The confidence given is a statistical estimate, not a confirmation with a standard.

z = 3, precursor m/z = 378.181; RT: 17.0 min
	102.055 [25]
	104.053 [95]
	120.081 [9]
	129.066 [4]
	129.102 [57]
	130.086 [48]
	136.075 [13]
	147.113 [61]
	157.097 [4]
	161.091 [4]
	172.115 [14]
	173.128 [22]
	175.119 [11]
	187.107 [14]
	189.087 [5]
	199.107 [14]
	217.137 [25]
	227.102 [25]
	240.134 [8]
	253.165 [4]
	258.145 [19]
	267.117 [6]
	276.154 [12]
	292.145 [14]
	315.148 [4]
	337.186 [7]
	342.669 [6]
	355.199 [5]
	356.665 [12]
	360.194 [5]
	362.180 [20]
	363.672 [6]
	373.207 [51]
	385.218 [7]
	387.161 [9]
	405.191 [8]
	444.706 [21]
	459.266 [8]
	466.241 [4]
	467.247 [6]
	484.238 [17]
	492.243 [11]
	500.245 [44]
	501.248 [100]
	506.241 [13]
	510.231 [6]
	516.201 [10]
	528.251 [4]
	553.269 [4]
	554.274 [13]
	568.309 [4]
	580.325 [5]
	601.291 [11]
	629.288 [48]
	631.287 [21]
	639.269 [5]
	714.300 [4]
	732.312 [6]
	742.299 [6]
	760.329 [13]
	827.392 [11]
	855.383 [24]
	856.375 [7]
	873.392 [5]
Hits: {"MLRDDEPEK": "confident"}
Molecular formula: C46H77N13O18S
Monoisotopic mass: 1131.5230 Da
Bond coverage: 6 of 8
Neutral mass: 1131.521 Da
Explained peaks: imm(E) 102.06, imm(M) 104.05, y1-H2O 129.10, y1-NH3 130.09, y1 147.11, y3++ 187.11, int EP-CO 199.11, a2 217.14, int EP 227.10, y2-H2O 258.15, y2 276.15, y3-H2O 355.20, y3 373.21, int LRD 385.22, int RDD 387.16, y7++ 444.71, y4-H2O 484.24, y8-H2O++ 492.24, int LRDD 500.25, y8++ 501.25, int RDDE 516.20, b5 631.29, y6-H2O 714.30, b6 760.33

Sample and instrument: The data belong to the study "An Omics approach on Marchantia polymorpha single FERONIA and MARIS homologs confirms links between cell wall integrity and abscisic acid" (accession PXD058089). The sample derives from Marchantia polymorpha. Conditions of this sample: run type: fraction series; material: thallus with rhizoids; pooled conditions: Tak-1, Tak-2, Mpfer-1, Mpmri-1; extract: strong cation exchange fractionation; fraction: SCX fraction 7. Proteolysis: trypsin. Recorded with HCD fragmentation (instrument: Q Exactive Plus).